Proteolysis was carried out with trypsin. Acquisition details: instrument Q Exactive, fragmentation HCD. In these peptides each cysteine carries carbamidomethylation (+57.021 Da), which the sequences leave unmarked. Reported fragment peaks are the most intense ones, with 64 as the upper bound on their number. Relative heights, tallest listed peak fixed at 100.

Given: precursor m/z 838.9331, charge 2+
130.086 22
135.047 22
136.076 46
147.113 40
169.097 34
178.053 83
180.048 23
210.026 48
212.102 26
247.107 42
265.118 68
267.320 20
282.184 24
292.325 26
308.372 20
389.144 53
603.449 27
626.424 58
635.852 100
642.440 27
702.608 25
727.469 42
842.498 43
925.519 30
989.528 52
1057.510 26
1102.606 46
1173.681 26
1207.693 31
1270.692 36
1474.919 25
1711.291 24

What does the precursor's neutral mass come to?
Neutral mass = 2 × (m/z − 1.00728) = 1675.852 Da.

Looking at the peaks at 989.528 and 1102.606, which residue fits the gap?
Delta = 113.078; match: leucine or isoleucine (L/I) (residue mass 113.084).

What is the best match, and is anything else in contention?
{"EYNPAIM[+15.9949]DTPGVLLK": 0.99}

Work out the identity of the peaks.
y1-NH3 = 130.086, immonium Y = 136.076, y1 = 147.113, int(PA) = 169.097, int(NP) = 212.102, a2 = 265.118, b3-H2O = 389.144, y6 = 626.424, y12^2 = 635.852, y7 = 727.469, y8 = 842.498, y9 = 989.528, y10 = 1102.606, y12 = 1270.692

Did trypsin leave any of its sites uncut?
None were missed.

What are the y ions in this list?
y1, y6, y7, y8, y9, y10 and y12.

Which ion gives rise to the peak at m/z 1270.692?
The m/z 1270.692 peak is y12, meaning the last 12 residues (PAIMDTPGVLLK), charge 1+.